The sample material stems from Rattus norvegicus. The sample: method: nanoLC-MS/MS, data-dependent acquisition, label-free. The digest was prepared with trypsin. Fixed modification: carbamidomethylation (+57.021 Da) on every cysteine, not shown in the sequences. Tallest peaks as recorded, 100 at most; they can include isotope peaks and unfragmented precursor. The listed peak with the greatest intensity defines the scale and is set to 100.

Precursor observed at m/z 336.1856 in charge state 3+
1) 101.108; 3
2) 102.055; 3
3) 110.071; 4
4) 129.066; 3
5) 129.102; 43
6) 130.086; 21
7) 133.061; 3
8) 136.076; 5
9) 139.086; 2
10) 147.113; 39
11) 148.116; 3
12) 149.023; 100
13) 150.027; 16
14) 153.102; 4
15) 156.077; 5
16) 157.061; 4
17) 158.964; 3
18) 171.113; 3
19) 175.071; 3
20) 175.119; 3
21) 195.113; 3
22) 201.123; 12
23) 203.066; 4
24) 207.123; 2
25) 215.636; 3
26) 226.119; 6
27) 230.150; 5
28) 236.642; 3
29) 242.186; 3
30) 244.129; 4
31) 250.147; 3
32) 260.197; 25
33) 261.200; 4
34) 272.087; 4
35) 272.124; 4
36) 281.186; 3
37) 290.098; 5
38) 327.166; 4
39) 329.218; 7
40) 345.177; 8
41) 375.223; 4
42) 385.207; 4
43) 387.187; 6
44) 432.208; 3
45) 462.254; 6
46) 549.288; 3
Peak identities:
- y1, 147.113
- y2, 260.197
- y3, 375.223
- y4, 462.254
- y5, 549.288
- b2, 230.150
- b3, 345.177
- y1-H2O, 129.102
- y1-NH3, 130.086
- y2-H2O, 242.186
- b3-H2O, 327.166
- SSD-H2O internal, 272.087
- SSD internal, 290.098
- imm K, 101.108
- y1 isotope, 148.116
- y2 isotope, 261.200
Peptide: TKDLSSDIK
Certainty: 99%
Also possible: none
Calculated monoisotopic mass: 1005.5342 Da
Error: +0.7 ppm
Share of listed intensity explained: 45%
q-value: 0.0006
Measured neutral mass: 1005.535 Da
Order not fixed by the main ion series: T1-K2